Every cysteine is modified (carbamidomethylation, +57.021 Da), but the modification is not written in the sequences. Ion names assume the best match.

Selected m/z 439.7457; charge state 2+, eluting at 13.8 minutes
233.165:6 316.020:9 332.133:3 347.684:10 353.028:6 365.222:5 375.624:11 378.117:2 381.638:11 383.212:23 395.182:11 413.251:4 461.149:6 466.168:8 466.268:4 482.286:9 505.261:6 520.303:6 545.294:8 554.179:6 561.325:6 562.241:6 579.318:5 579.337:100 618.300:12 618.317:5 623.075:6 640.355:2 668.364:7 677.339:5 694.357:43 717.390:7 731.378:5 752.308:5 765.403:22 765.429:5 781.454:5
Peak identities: 347.684 (y6 2+); 383.212 (y3); 482.286 (y4); 579.337 (y5); 677.339 (y6-NH3); 694.357 (y6); 765.403 (y7)
Best candidate: LADPVAHR
Estimated confidence: 0.99
Chemical formula: C38H63N13O11 | Precursor error: -0.2 ppm | Matched intensity: 53% | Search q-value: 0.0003 | Precursor neutral mass: 877.477 Da

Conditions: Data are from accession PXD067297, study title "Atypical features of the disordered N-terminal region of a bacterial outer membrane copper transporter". Biological source: Caulobacter vibrioides NA1000. The sample: strain: NA1000; medium: PYE. enzyme=trypsin. What were the spectra measured on? timsTOF Pro.